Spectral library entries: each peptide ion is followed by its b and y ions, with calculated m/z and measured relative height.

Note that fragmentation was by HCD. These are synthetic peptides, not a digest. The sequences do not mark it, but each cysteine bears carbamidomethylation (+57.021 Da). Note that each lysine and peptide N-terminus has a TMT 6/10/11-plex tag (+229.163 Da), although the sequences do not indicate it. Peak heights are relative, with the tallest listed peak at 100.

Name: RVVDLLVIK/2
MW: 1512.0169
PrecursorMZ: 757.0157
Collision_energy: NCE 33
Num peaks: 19
376.276 40 y1
386.271 15 b1
463.305 3 b6++
485.340 3 b2
489.360 21 y2
512.839 5 b7++
569.381 2 b8++
584.408 4 b3
588.428 11 y3
699.435 100 b4
701.512 7 y4
812.519 5 b5
814.596 73 y5
925.603 5 b6
929.623 4 y6
1024.672 10 b7
1028.692 3 y7
1127.760 11 y8
1137.756 12 b8

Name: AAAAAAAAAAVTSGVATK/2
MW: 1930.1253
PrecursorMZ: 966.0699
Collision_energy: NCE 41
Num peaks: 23
301.207 59 b1
372.244 77 b2
376.276 64 y1
443.282 100 b3
477.323 43 y2
514.319 99 b4
548.361 41 y3
585.356 93 b5
647.429 10 y4
656.393 79 b6
704.450 18 y5
727.430 61 b7
791.482 15 y6
798.467 40 b8
869.504 33 b9
892.530 20 y7
940.541 17 b10
991.599 8 y8
1039.610 5 b11
1062.636 6 y9
1133.673 5 y10
1204.710 4 y11
1275.747 3 y12

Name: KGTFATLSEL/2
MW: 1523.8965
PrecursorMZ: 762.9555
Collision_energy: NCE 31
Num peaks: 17
132.102 2 y1
261.145 3 y2
348.177 5 y3
461.261 2 y4
482.305 28 b5++
532.829 100 b6++
562.308 1 y5
587.428 5 b1
589.371 86 b7++
632.887 83 b8++
697.408 86 b9++
745.497 3 b3
892.566 5 b4
963.603 8 b5
1064.651 10 b6
1177.734 7 b7
1264.767 3 b8

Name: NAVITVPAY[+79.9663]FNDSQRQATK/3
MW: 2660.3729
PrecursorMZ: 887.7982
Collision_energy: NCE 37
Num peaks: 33
344.213 49 b1
376.276 31 y1
415.250 79 b2
416.764 6 y5++
477.323 18 y2
480.793 7 y6++
514.319 100 b3
524.309 98 y7++
548.361 17 y3
581.823 10 y8++
627.403 51 b4
638.844 5 y9++
676.419 17 y4
712.378 6 y10++
728.450 55 b5
827.519 35 b6
832.520 3 y5
833.893 3 y11++
917.938 52 y13++
967.472 8 y14++
993.488 2 b15++
995.609 3 b8
1017.996 12 y15++
1047.611 9 y7
1074.538 10 y16++
1093.036 1 b17++
1124.072 3 y17++
1159.591 2 y18++
1162.638 2 y8
1276.681 2 y9
1423.749 2 y10
1614.777 2 b12
1834.869 7 y13

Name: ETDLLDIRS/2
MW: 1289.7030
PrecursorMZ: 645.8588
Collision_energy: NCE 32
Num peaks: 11
359.213 7 b1
375.235 98 y3
575.287 24 b3
593.337 4 b8++
603.346 4 y5
688.371 11 b4
716.430 11 y6
801.456 7 b5
916.482 100 b6
932.505 4 y8
1029.567 2 b7